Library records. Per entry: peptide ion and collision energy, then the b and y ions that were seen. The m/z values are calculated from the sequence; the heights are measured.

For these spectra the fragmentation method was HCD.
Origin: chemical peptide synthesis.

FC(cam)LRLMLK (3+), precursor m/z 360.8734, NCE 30
Mz=147.1128 ab=1.000 id=y1
Mz=467.2722 ab=0.996 id=y7^2
Mz=387.2569 ab=0.460 id=y6^2
Mz=260.1969 ab=0.343 id=y2
Mz=660.4225 ab=0.125 id=y5
Mz=821.4161 ab=0.114 id=b6
Mz=577.2915 ab=0.097 id=b4
Mz=690.3755 ab=0.087 id=b5
Mz=308.1064 ab=0.077 id=b2
Mz=391.2374 ab=0.073 id=y3
Mz=504.3214 ab=0.071 id=y4
Mz=330.7149 ab=0.067 id=y5^2
Mz=289.1494 ab=0.054 id=b4^2
Mz=773.5066 ab=0.053 id=y6
Mz=345.6914 ab=0.017 id=b5^2

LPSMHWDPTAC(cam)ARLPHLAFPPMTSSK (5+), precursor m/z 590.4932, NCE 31
Mz=747.3705 ab=1.000 id=y7
Mz=374.1889 ab=0.813 id=y7^2
Mz=650.3178 ab=0.521 id=y6
Mz=624.2995 ab=0.420 id=b16^3
Mz=894.4390 ab=0.258 id=y8
Mz=965.4761 ab=0.183 id=y9
Mz=694.6923 ab=0.176 id=y19^3
Mz=762.3477 ab=0.174 id=b13^2
Mz=211.1441 ab=0.155 id=b2
Mz=147.1128 ab=0.144 id=y1
Mz=662.3414 ab=0.098 id=y18^3
Mz=546.2623 ab=0.097 id=b14^3
Mz=867.4161 ab=0.090 id=b15^2
Mz=422.2245 ab=0.087 id=y4
Mz=818.8898 ab=0.087 id=b14^2
Mz=935.9456 ab=0.073 id=b16^2
Mz=685.6732 ab=0.066 id=b18^3
Mz=733.0346 ab=0.064 id=y20^3
Mz=508.5676 ab=0.063 id=b13^3
Mz=325.6625 ab=0.063 id=y6^2
Mz=566.2755 ab=0.058 id=b5
Mz=434.1945 ab=0.057 id=b7^2
Mz=661.9942 ab=0.052 id=b17^3
Mz=791.4321 ab=0.050 id=y14^2
Mz=942.4846 ab=0.049 id=y17^2
Mz=795.0610 ab=0.047 id=y21^3
Mz=447.7231 ab=0.044 id=y8^2
Mz=578.6132 ab=0.040 id=b15^3
Mz=553.2650 ab=0.039 id=y5
Mz=321.1768 ab=0.037 id=y3
Mz=628.6588 ab=0.035 id=y17^3
Mz=234.1448 ab=0.029 id=y2

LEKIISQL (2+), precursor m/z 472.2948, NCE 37
Mz=484.3130 ab=1.000 id=b4
Mz=243.1339 ab=0.808 id=b2
Mz=371.2289 ab=0.772 id=b3
Mz=132.1019 ab=0.563 id=y1
Mz=597.3970 ab=0.160 id=b5
Mz=684.4291 ab=0.114 id=b6
Mz=701.4556 ab=0.106 id=y6
Mz=260.1605 ab=0.105 id=y2
Mz=347.1925 ab=0.078 id=y3
Mz=830.4982 ab=0.021 id=y7
Mz=460.2766 ab=0.019 id=y4
Mz=812.4876 ab=0.018 id=b7
Mz=342.7182 ab=0.016 id=b6^2
Mz=351.2314 ab=0.015 id=y6^2
Mz=299.2021 ab=0.013 id=b5^2
Mz=242.6601 ab=0.004 id=b4^2

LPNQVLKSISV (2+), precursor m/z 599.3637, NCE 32
Mz=205.1183 ab=1.000 id=y2
Mz=542.8217 ab=0.946 id=y10^2
Mz=552.3140 ab=0.508 id=b5
Mz=646.4134 ab=0.375 id=y6
Mz=533.3293 ab=0.347 id=y5
Mz=880.5251 ab=0.346 id=b8
Mz=987.5833 ab=0.346 id=y9
Mz=745.4818 ab=0.292 id=y7
Mz=665.3981 ab=0.262 id=b6
Mz=211.1441 ab=0.219 id=b2
Mz=440.7662 ab=0.213 id=b8^2
Mz=118.0863 ab=0.204 id=y1
Mz=453.2456 ab=0.191 id=b4
Mz=873.5404 ab=0.185 id=y8
Mz=993.6091 ab=0.154 id=b9
Mz=793.4930 ab=0.145 id=b7
Mz=540.8242 ab=0.077 id=b10^2
Mz=325.1870 ab=0.060 id=b3
Mz=1084.6361 ab=0.059 id=y10

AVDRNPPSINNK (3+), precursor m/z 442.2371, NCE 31
Mz=556.2838 ab=1.000 id=b5
Mz=577.7993 ab=0.648 id=y10^2
Mz=442.2352 ab=0.627 id=y8^2
Mz=442.2408 ab=0.627 id=b4
Mz=672.3675 ab=0.479 id=y6
Mz=147.1128 ab=0.359 id=y1
Mz=575.3148 ab=0.309 id=y5
Mz=171.1128 ab=0.267 id=b2
Mz=375.1987 ab=0.230 id=y3
Mz=385.2138 ab=0.230 id=y7^2
Mz=532.7778 ab=0.159 id=b10^2
Mz=627.3335 ab=0.153 id=y11^2
Mz=520.2858 ab=0.110 id=y9^2
Mz=336.6874 ab=0.109 id=y6^2
Mz=131.0815 ab=0.104 id=y2^2
Mz=261.1557 ab=0.097 id=y2
Mz=488.2827 ab=0.085 id=y4
Mz=327.1719 ab=0.073 id=b6^2
Mz=769.4203 ab=0.065 id=y7
Mz=278.6455 ab=0.051 id=b5^2

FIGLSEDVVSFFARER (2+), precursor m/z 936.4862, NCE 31
Mz=555.8063 ab=1.000 id=y9^2
Mz=175.1190 ab=0.818 id=y1
Mz=318.1812 ab=0.661 id=b3
Mz=806.4099 ab=0.458 id=y14^2
Mz=613.3198 ab=0.355 id=y10^2
Mz=261.1598 ab=0.297 id=b2
Mz=912.4686 ab=0.251 id=y7
Mz=1110.6055 ab=0.205 id=y9
Mz=304.1616 ab=0.174 id=y2
Mz=862.9520 ab=0.166 id=y15^2
Mz=762.3668 ab=0.163 id=b7
Mz=1011.5370 ab=0.155 id=y8
Mz=960.5037 ab=0.126 id=b9
Mz=1225.6324 ab=0.121 id=y10
Mz=861.4352 ab=0.111 id=b8
Mz=1441.7070 ab=0.109 id=y12

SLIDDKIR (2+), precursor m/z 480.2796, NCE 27
Mz=759.4359 ab=1.000 id=y6
Mz=646.3519 ab=0.831 id=y5
Mz=380.2216 ab=0.781 id=y6^2
Mz=201.1234 ab=0.522 id=b2
Mz=531.3250 ab=0.187 id=y4
Mz=436.7636 ab=0.148 id=y7^2
Mz=416.2980 ab=0.122 id=y3
Mz=175.1190 ab=0.078 id=y1
Mz=314.2074 ab=0.065 id=b3
Mz=323.6796 ab=0.050 id=y5^2
Mz=288.2030 ab=0.037 id=y2
Mz=266.1661 ab=0.034 id=y4^2
Mz=429.2344 ab=0.022 id=b4
Mz=785.4404 ab=0.021 id=b7
Mz=544.2613 ab=0.016 id=b5
Mz=872.5200 ab=0.009 id=y7
Mz=672.3563 ab=0.008 id=b6